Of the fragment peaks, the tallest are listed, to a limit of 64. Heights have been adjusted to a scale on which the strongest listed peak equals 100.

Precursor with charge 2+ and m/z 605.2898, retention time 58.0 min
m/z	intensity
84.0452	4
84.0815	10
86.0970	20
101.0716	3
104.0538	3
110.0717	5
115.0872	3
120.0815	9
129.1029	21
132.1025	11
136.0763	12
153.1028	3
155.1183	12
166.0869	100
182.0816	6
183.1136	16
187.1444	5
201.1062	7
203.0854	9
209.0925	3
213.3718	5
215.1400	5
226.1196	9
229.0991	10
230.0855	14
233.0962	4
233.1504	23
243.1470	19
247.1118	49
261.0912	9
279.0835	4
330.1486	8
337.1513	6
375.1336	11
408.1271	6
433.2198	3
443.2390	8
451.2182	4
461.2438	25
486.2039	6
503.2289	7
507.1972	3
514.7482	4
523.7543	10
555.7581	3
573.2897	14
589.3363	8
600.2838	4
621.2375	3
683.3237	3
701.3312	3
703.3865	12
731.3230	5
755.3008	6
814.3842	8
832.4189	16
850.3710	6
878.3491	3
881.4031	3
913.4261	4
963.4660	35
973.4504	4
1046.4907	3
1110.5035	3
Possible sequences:
* VM(ox)MENKPMTL, firm
PTMs: oxidation on M2
Elemental formula: C50H88N12O16S3
Intensity explained: 50%
Cleavages seen: 8 of 9
Taxon: Homo sapiens
Ions assigned: 132.1025 y1, 233.1504 y2, 461.2438 y4, 589.3363 y5, 703.3865 y6, 832.4189 y7, 963.4660 y8, 1110.5035 y9, 555.7581 y9++, 247.1118 b2, 507.1972 b4, 621.2375 b5, 215.1400 y2-H2O, 443.2390 y4-H2O, 523.7543 y9-CH4SO++, 183.1136 b2-CH4SO, 229.0991 b2-H2O, 731.3230 b6-H2O, 913.4261 b8-CH4SO, 573.2897 p-CH4SO++, 330.1486 internal-PMT, 375.1336 internal-MEN, 408.1271 internal-M(ox)ME, 503.2289 internal-MENK, 84.0452 immonium E-H2O, 84.0815 immonium K-NH3, 86.0970 immonium L/I, 104.0538 immonium M

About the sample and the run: Sample species: Homo sapiens. Sample details: extract: MHC class I immunoprecipitated peptides. Sample preparation did not include digestion with a protease. MS instrument: orbitrap.